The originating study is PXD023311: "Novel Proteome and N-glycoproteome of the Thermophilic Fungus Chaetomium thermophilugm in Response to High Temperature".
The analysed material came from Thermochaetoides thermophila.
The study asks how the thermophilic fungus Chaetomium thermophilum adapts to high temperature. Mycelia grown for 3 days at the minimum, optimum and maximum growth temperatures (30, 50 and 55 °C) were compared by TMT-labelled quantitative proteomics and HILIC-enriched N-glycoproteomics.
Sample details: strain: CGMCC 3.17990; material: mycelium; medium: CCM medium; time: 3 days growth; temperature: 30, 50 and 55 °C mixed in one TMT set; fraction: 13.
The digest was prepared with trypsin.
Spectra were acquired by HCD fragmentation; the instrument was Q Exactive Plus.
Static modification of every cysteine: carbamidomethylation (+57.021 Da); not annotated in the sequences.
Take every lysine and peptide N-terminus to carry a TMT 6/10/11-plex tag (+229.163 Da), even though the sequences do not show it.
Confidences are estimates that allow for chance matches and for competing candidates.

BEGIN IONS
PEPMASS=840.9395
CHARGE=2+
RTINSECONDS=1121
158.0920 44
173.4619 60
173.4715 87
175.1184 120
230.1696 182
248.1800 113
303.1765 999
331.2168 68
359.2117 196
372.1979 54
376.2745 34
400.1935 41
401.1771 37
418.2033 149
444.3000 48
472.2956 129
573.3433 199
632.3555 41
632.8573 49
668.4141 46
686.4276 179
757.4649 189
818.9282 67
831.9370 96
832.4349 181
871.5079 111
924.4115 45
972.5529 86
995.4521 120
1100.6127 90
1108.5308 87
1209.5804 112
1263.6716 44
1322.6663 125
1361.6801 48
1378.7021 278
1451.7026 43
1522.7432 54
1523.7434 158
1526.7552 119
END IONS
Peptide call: ELTIANTQYN[Deamidated]AGR, secure
Chemical formula: C69[13C]4H118N19[15N]O25
Calculated mass: 1679.8682 Da
Error: -2.2 ppm
Explained intensity: 82%
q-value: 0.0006
Peak assignments: y1 +R = 175.1184, y3 +AG = 303.1765, y4 +N[Deamidated] = 418.2033, y8 = 924.4115, y9 +A = 995.4521, y10 +I = 1108.5308, y11 +T = 1209.5804, y12 +L = 1322.6663, b1 +E = 359.2117, b2 +L = 472.2956, b3 +T = 573.3433, b4 +I = 686.4276, b5 +A = 757.4649, b6 +N = 871.5079, b7 +T = 972.5529, b8 +Q = 1100.6127, b9 +Y = 1263.6716, b10 +N[Deamidated] = 1378.7021, y1-NH3 = 158.0920, y4-H2O = 400.1935, y4-NH3 = 401.1771, b4-H2O = 668.4141, b10-NH3 = 1361.6801, a1 = 331.2168, a2 = 444.3000, p-H2O^2 = 831.9370, intact tag = 230.1696, p-H2O^2+i = 832.4349